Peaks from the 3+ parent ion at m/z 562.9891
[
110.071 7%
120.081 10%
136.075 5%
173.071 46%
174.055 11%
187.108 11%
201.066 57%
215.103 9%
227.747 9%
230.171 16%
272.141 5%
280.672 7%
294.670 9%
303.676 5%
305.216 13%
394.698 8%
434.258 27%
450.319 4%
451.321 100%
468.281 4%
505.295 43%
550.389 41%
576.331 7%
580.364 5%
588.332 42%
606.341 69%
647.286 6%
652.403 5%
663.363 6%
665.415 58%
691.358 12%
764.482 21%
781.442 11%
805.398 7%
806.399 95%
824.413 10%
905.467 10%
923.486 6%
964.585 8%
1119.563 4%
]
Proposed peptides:
- (+304.21)-EATW(+31.99)VVDVK(+304.21) - good
Theoretical neutral mass: 1685.9485 Da
Residues whose order the peaks leave open: none
Peak identities:
[
110.071 7% [n/a]
120.081 10% [n/a]
136.075 5% [n/a]
173.071 46% [n/a]
174.055 11% [n/a]
187.108 11% [internal-VD-28]
201.066 57% [n/a]
215.103 9% [internal-VD]
227.747 9% [n/a]
230.171 16% [n/a]
272.141 5% [n/a]
280.672 7% [n/a]
294.670 9% [n/a]
303.676 5% [n/a]
305.216 13% [tag ion]
394.698 8% [n/a]
434.258 27% [b1]
450.319 4% [n/a]
451.321 100% [y1]
468.281 4% [n/a]
505.295 43% [b2]
550.389 41% [y2]
576.331 7% [n/a]
580.364 5% [n/a]
588.332 42% [b3-18]
606.341 69% [b3]
647.286 6% [n/a]
652.403 5% [n/a]
663.363 6% [n/a]
665.415 58% [y3]
691.358 12% [n/a]
764.482 21% [y4]
781.442 11% [n/a]
805.398 7% [n/a]
806.399 95% [b4-18]
824.413 10% [b4]
905.467 10% [b5-18]
923.486 6% [b5]
964.585 8% [n/a]
1119.563 4% [b7-18]
]

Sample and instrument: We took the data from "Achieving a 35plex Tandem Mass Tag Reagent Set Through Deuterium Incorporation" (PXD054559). Material from Homo sapiens was analysed. Sample details: material: cells. The digestion used trypsin. MS/MS fragmentation: HCD.